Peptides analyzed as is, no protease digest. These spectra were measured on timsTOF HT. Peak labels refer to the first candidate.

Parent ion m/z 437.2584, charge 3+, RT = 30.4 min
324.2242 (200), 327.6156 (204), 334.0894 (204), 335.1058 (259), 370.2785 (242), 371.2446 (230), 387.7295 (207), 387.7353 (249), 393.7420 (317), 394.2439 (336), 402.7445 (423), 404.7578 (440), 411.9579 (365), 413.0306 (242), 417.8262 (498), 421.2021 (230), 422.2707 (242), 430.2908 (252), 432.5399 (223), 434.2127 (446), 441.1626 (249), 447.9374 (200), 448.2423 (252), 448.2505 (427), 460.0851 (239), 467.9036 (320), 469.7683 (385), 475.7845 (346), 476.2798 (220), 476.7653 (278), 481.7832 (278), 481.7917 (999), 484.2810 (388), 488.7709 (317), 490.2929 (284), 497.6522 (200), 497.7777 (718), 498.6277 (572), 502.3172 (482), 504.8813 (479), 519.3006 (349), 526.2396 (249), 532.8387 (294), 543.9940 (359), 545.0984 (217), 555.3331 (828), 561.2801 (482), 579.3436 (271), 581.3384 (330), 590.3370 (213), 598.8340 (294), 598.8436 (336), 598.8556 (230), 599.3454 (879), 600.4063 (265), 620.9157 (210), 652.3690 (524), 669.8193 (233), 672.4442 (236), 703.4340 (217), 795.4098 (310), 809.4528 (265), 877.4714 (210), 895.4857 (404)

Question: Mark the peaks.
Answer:
y8++: 404.7578
b9++: 448.2423
y10++: 481.7917
y11++: 555.3331
y12-NH3++: 590.3370
y12++: 598.8436
y6+: 600.4063
b9-H2O+: 877.4714
b9+: 895.4857

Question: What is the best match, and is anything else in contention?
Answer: {"ISFGPHAGKLVAI": 0.99}

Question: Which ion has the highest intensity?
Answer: Assignment for m/z 481.7917: y10++, i.e. the last 10 residues (GPHAGKLVAI), charge 2+.

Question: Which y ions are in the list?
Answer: y6, y8, y10, y11 and y12.

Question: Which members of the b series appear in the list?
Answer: b9.

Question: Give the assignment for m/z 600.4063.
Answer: m/z 600.4063 is y6+: the last 6 residues (GKLVAI), charge 1+.